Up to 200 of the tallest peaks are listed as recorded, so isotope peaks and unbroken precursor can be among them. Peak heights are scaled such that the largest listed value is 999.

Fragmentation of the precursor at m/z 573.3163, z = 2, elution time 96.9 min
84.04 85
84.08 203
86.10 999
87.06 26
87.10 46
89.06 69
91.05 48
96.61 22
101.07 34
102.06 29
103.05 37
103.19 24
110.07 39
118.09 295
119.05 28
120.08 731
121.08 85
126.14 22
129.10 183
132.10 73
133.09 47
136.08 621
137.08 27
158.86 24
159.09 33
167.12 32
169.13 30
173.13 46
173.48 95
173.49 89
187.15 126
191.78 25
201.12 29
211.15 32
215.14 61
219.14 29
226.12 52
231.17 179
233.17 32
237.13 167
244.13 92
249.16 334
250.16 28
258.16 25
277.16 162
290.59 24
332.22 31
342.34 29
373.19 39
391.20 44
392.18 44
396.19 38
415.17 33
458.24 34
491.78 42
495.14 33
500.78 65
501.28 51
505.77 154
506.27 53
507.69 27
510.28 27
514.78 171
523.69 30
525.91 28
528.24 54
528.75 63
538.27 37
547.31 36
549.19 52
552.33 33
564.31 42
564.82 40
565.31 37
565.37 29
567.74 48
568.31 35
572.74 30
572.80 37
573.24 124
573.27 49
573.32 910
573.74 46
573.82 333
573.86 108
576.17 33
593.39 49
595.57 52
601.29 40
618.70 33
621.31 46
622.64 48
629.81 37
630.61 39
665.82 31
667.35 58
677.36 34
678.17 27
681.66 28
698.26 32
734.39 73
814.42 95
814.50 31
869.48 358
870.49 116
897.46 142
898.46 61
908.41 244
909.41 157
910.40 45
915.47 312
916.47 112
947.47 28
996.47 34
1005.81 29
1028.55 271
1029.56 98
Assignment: YLDKFFTLV
P(correct): 0.99
Modified residues: none | Elemental formula: C58H84N10O14 | Matched intensity: 65% | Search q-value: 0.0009 | From protein: Dedicator of cytokinesis protein 6 (DOCK6, Q96HP0) | Neutral mass: 1144.618 Da | Order not shown by the fragments: Y1-L2, K4-F5
Fragment ions: imm(K-NH3) (84.08); imm(L/I) (86.10); imm(L/I)+i (87.10); y1 (118.09); imm(F) (120.08); imm(F)+i (121.08); imm(Y) (136.08); imm(Y)+i (137.08); int TL-CO (187.15); int TL (215.14); y2 (231.17); int DK (244.13); a2 (249.16); a2+i (250.16); b2 (277.16); y3 (332.22); int DKF (391.20); b3 (392.18); int FFT (396.19); b7²⁺ (458.24); b8-H2O²⁺ (505.77); b8-H2O²⁺+i (506.27); b8²⁺ (514.78); int DKFF (538.27); precursor²⁺ (573.32); precursor²⁺+i (573.82); b5 (667.35); b6 (814.42); y7 (869.48); y7+i (870.49); b7-H2O (897.46); b7-H2O+i (898.46); b7 (915.47); b7+i (916.47); b8 (1028.55); b8+i (1029.56)

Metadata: Organism of origin: Homo sapiens. Experimental condition: run type: fraction series; strain: SK-N-MC expressing HLA-A*02:01; material: cells; health: Ewing sarcoma; treatment: interferon gamma; dose: 100 IU/mL; time: 24 h; extract: HLA class I peptides (bb7.2 immunoprecipitation); fraction: 1. The peptides under study were measured in the absence of a protease digestion step. Mass spectrometer: Orbitrap Fusion. Fragmentation method: HCD.